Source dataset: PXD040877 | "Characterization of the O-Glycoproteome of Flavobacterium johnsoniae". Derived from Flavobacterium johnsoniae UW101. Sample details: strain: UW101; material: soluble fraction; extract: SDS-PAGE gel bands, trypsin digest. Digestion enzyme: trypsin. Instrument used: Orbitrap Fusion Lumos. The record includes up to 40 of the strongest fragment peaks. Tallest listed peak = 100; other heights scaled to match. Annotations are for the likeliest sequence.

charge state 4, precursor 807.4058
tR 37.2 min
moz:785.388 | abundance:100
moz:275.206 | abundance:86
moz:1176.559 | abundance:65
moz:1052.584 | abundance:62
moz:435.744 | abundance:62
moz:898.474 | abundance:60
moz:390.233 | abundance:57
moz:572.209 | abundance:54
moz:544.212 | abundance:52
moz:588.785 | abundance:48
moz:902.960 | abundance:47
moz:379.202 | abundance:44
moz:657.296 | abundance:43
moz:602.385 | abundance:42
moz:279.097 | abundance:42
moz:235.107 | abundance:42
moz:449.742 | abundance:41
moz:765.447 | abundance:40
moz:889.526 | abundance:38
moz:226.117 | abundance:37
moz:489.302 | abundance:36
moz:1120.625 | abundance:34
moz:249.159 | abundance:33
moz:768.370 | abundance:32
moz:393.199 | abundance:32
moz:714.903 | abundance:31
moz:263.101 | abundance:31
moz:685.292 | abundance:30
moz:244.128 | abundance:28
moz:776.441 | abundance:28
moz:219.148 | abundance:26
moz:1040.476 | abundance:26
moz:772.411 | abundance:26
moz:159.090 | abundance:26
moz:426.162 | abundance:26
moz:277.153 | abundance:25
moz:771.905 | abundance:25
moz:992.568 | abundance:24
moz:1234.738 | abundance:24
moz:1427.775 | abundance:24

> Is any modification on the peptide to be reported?
No.

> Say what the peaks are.
275.21 → y2
390.23 → y3
489.30 → y4
602.39 → y5
765.45 → y6
992.57 → y8
1120.63 → y9
1427.78 → y12
771.91 → y13^2
902.96 → y15^2
785.39 → b6
393.20 → b6^2
898.47 → b7
449.74 → b7^2
1176.56 → b9
588.79 → b9^2
768.37 → b6-NH3
235.11 → int(DF-CO)
244.13 → int(DK)
249.16 → int(YI-CO)
263.10 → int(DF)
277.15 → int(YI)
279.10 → int(YD)
426.16 → int(YDF)
544.21 → int(HENY)
772.41 → y13^2 13C

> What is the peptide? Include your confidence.
1) KIHENYIYDFVFDDGHIQNIYLVDKK - 99%

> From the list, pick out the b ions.
b6, b7 and b9.